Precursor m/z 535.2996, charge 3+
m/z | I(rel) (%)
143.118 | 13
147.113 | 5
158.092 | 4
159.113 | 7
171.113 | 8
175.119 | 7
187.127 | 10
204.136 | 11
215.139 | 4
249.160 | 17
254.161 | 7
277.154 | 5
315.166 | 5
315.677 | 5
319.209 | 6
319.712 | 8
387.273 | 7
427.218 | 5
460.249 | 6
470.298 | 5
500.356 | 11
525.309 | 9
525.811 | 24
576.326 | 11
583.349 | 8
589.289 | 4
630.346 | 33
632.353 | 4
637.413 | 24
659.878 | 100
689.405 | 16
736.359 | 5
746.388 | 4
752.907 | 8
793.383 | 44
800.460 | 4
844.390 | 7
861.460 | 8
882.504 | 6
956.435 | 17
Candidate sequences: {"VADPRPGPAIPSLEGK": 0.90}
Modified residues: none; Chemical formula: C71H118N20O22; Theoretical neutral mass: 1602.8730 Da; Precursor mass error: +2.5 ppm; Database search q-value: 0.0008
Peak identities: 143.118 is a2; 147.113 is y1; 171.113 is b2; 204.136 is y2; 254.161 is internal PR; 315.166 is y3-18; 315.677 is y6^2; 427.218 is internal PSLE; 576.326 is internal PRPGPA; 630.346 is y6; 659.878 is y13^2; 752.907 is y15^2; 861.460 is b9

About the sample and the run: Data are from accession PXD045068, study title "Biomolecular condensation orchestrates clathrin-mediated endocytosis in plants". The sample is from Arabidopsis thaliana. PSB-D Arabidopsis cell suspension cultures expressing AtEH1-linker-TurboID; biotinylated proteins streptavidin-enriched and digested; LC-MS/MS on Q Exactive; Mascot search; enrichment scored against unrelated-bait TurboID datasets. The sample: strain: PSB-D; material: cell suspension culture. Proteins were digested with trypsin. Mass spectrometer: Q Exactive.